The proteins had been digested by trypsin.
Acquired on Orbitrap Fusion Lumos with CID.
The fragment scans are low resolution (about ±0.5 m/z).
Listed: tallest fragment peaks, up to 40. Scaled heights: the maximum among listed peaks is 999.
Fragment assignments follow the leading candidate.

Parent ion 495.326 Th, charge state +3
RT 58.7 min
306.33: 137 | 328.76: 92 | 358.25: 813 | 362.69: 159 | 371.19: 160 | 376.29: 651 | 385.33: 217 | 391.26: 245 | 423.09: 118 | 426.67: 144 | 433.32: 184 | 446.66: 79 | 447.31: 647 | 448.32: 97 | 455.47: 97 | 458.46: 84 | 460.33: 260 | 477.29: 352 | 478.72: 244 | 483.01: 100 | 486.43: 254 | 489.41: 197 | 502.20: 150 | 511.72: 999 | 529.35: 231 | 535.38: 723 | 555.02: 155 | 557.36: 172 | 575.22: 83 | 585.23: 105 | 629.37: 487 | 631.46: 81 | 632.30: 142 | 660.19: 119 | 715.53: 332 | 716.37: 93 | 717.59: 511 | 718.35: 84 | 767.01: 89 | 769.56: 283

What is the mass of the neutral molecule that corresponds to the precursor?
The m/z less the proton mass (1.00728), all multiplied by 3, is 1482.956 Da.

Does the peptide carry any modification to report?
Affirmative: a TMT 6/10/11-plex tag on K2 and a TMT 6/10/11-plex tag on K9.

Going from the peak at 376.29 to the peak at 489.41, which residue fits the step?
The residue mass of leucine or isoleucine (L/I) is 113.08, which matches the gap of 113.12.

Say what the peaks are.
| m/z | ion |
|---|---|
| 376.29 | y1 +K[TMT6plex] |
| 489.41 | y2 +I |
| 715.53 | y4 +PE |
| 478.72 | y6(2+) +QI |
| 328.76 | b4(2+) |
| 769.56 | b5 +I |
| 385.33 | b5(2+) |
| 555.02 | b8(2+) +PEI |
| 358.25 | y4(2+) or y1-18 |
| 716.37 | y4 isotope |

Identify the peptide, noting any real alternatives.
LK[TMT6plex]GQIPEIK[TMT6plex]
Match confidence: confident

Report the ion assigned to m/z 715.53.
The annotation at m/z 715.53 is y4, which stands for the last 4 residues (PEIK), charge 1+.

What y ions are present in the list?
y1, y2, y4 and y6.